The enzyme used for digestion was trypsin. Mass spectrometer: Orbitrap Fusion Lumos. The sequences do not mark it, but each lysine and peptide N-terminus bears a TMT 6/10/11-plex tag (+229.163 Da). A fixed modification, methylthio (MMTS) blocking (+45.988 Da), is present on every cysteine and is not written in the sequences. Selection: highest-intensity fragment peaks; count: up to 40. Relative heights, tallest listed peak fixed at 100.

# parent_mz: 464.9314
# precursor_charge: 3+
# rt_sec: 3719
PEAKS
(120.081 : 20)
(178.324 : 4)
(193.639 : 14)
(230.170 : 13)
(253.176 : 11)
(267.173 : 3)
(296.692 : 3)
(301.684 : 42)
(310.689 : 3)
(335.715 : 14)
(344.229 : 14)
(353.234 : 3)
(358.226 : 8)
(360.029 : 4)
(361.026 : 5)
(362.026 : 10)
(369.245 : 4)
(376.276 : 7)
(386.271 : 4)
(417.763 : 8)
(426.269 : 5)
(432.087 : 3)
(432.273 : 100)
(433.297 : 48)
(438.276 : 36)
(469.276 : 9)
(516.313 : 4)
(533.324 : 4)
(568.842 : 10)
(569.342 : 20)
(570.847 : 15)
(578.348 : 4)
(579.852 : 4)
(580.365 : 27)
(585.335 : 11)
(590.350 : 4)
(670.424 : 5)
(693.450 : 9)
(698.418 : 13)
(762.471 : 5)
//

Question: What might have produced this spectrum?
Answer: RFS[Phospho]LFGK
Est. probability: 95%

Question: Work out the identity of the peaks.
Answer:
120.081,immonium F
193.639,b1^2
230.170,tag ion
267.173,b2^2
301.684,b3-H3PO4^2
358.226,b4-H3PO4^2
376.276,y1
386.271,b1
432.273,p-H3PO4^3
433.297,y2
516.313,b2-NH3
580.365,y3
693.450,y4
762.471,y5-H3PO4

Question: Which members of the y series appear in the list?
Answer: y1, y2, y3 and y4.

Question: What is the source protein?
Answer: Spectrin beta chain, non-erythrocytic 1 (Sptbn1, Q62261), residues 2355 to 2361; number of other genes with the same peptide: 1.

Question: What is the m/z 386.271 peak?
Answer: The ion b1 gives the peak at m/z 386.271; it corresponds to the first residue (R), charge 1+.